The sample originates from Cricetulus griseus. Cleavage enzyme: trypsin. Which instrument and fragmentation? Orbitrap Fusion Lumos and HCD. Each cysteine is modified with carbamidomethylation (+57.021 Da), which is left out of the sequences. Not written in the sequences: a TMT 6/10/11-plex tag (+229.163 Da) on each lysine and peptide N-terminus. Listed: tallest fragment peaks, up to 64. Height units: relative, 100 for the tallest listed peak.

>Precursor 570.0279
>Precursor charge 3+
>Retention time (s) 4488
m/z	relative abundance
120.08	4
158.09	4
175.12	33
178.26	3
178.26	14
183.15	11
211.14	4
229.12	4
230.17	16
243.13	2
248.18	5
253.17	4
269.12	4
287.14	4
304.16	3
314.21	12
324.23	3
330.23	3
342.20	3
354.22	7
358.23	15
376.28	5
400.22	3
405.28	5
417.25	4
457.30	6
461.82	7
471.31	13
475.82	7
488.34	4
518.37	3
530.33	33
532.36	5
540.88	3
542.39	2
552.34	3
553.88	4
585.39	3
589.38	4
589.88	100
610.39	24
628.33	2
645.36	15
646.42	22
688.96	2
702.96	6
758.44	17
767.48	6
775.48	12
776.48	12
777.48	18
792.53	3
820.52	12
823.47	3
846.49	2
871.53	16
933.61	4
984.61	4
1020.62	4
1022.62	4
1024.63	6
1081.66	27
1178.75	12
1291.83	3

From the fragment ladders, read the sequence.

From precursor m/z 570.0279 and charge 3+, the neutral mass comes to 1707.062 Da.

y series, read from the C-terminus, starting from water plus a proton (19.018):
y1 175.12: +156.10 = R
y2 304.16: +129.04 = E
y3 417.25: +113.09 = L/I
y4 530.33: +113.08 = L/I
y5 645.36: +115.03 = D
y6 758.44: +113.08 = L/I
y7 871.53: +113.09 = L/I
y8 984.61: +113.08 = L/I
y9 1081.66: +97.05 = P
From: last y ion; to: whole peptide (MH+); difference: 626.41 = an unresolved gap

b series, read from the N-terminus, starting from a proton (1.007):
b1 358.23: +357.22 = Q with the terminal +229.16
b2 471.31: +113.08 = L/I
b ion 1178.75: +707.44 = an unresolved gap
b ion 1291.83: +113.08 = L/I
Final b -> MH+ less water: 398.23 = an unresolved gap

Between the cleavages of b 471.31 and y 1081.66, by the precursor mass: 156.11 = R

Matched to QLRPILLDLLER, 1707.061 Da calc. The steps do not tell L from I, so the letters chosen there are not shown by the ladders.

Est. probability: 0.99
Assigned peaks: [(175.12, "y1+"), (304.16, "y2+"), (417.25, "y3+"), (530.33, "y4+"), (645.36, "y5+"), (758.44, "y6+"), (871.53, "y7+"), (984.61, "y8+"), (1081.66, "y9+"), (358.23, "b1+"), (471.31, "b2+"), (314.21, "b3++"), (475.82, "b6++"), (532.36, "b7++"), (1178.75, "b8+"), (589.88, "b8++"), (1291.83, "b9+"), (646.42, "b9++"), (702.96, "b10++"), (767.48, "b11++"), (158.09, "y1-NH3+"), (287.14, "y2-NH3+"), (400.22, "y3-NH3+"), (628.33, "y5-NH3+"), (610.39, "b3-NH3+"), (354.22, "b4-NH3++"), (820.52, "b5-NH3+"), (933.61, "b6-NH3+"), (330.23, "a1+"), (183.15, "internal-PI-CO"), (211.14, "internal-PI"), (229.12, "internal-LD"), (243.13, "internal-LE"), (324.23, "internal-PIL"), (342.20, "internal-LLD"), (552.34, "internal-PILLD"), (230.17, "tag ion")]